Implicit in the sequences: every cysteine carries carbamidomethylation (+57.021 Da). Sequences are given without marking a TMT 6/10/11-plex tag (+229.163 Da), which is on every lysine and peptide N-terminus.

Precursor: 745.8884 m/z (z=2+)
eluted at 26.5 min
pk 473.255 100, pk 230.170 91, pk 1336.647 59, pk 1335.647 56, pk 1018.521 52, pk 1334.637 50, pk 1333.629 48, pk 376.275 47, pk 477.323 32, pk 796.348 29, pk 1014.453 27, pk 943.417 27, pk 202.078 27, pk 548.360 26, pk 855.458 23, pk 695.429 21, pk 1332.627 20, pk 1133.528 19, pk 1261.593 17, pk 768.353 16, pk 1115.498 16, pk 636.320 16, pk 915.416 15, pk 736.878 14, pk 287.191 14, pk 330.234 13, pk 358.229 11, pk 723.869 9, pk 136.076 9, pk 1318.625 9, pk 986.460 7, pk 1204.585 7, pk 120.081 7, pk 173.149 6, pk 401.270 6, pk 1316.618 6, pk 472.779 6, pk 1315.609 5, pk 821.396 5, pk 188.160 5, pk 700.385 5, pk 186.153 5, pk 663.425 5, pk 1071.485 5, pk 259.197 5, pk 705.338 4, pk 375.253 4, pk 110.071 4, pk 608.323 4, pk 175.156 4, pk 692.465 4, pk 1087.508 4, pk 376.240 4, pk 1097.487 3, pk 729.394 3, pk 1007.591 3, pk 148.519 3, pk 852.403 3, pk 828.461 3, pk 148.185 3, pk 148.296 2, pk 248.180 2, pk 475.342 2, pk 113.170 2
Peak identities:
- y1, 376.275
- y2, 477.323
- y3, 548.360
- y4, 695.429
- y5, 855.458
- y6, 1018.521
- y8, 1204.585
- b1, 287.191
- b2, 358.229
- b3, 473.255
- b4, 636.320
- b5, 796.348
- b6, 943.417
- b7, 1014.453
- b8, 1115.498
- b8-H2O, 1097.487
- a1, 259.197
- a2, 330.234
- a4, 608.323
- a5, 768.353
- a6, 915.416
- a7, 986.460
- a8, 1087.508
- parent-H2O²⁺, 736.878
- immonium F, 120.081
- immonium Y, 136.076
- tag ion, 230.170
Possible sequences:
1. GADYCFATK (near certain, 99%)
Modifications: only the fixed ones; Molecular formula: C61[13C]8H105N13[15N]2O19S; Theoretical neutral mass: 1489.7641 Da; Cleavages seen: 8 of 8; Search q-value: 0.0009; Cleavage: one end was not made by the enzyme; Order not fixed by the main ion series: none

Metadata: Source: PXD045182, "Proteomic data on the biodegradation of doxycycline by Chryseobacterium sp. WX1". organism=Chryseobacterium sp. P567. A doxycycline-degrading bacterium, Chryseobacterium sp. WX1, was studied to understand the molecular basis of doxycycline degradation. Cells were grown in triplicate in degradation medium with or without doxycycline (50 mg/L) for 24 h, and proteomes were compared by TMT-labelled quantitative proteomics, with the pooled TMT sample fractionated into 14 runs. Sample conditions: strain: WX1; material: cells; time: 24 h; medium: doxycycline degradation medium. The peptides come from proteins digested with trypsin. Peptides were fragmented with HCD and the spectra were recorded on Orbitrap Exploris 480.